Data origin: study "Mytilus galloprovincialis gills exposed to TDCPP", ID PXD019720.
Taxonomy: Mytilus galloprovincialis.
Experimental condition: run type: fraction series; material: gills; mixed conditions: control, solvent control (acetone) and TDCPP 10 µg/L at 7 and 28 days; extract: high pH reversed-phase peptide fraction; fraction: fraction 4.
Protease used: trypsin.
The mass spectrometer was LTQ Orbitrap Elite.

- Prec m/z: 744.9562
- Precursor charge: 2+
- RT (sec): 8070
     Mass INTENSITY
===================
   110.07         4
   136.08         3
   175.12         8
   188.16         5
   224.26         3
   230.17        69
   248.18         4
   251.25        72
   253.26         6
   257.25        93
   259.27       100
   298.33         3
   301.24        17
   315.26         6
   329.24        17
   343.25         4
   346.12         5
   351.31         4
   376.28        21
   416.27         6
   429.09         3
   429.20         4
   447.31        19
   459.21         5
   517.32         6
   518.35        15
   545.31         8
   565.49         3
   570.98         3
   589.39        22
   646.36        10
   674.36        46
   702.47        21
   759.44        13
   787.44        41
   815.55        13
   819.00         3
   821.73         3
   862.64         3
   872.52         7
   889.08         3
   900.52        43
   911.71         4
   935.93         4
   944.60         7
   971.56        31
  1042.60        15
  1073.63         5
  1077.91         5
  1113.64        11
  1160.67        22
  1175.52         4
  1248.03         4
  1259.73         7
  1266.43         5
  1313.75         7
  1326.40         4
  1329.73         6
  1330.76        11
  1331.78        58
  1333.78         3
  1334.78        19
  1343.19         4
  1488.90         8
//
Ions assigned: {"230.17": "intact tag", "301.24": "a1", "329.24": "b1", "346.12": "internal SEE", "376.28": "y1", "416.27": "b2", "447.31": "y2", "459.21": "internal SEEL", "517.32": "a3", "518.35": "y3", "545.31": "b3", "589.39": "y4", "646.36": "a4", "674.36": "b4", "702.47": "y5", "759.44": "a5", "787.44": "b5", "815.55": "y6", "872.52": "a6", "900.52": "b6", "944.60": "y7", "971.56": "b7", "1042.60": "b8", "1073.63": "y8", "1113.64": "b9", "1160.67": "y9", "1488.90": "prec"}
Leading candidate: (tmt)-VSEELLAAAK(tmt)
Match probability: 99%
Theoretical neutral mass: 1487.8965 Da
Mass error: +0.9 ppm
Matched intensity: 51%
Backbone bonds with an ion: 9 of 9